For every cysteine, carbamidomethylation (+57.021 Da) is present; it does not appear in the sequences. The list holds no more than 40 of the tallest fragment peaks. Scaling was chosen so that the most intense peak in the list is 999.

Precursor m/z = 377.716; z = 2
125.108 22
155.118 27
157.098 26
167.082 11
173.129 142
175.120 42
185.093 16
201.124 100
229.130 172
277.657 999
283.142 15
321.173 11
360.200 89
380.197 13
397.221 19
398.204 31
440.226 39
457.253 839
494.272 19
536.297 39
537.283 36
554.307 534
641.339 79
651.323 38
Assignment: LSPPGQR (high, 99%)
Calculated monoisotopic mass: 753.4133 Da | Bond coverage: 5 of 6 | Precursor neutral mass: 753.417 Da
Marked peaks: 175.120 y1 +R, 360.200 y3 +GQ, 457.253 y4 +P, 229.130 y4²⁺, 554.307 y5 +P, 277.657 y5²⁺, 641.339 y6 +S, 321.173 y6²⁺, 201.124 b2 +LS, 440.226 y4-NH3, 537.283 y5-NH3, 173.129 a2, 157.098 internal SP-CO, 167.082 internal SP-H2O, 185.093 internal SP, 283.142 internal PGQ, 380.197 internal PPGQ

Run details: The origin of the sample is Homo sapiens. The digestion used trypsin. Fragment ions were generated by HCD.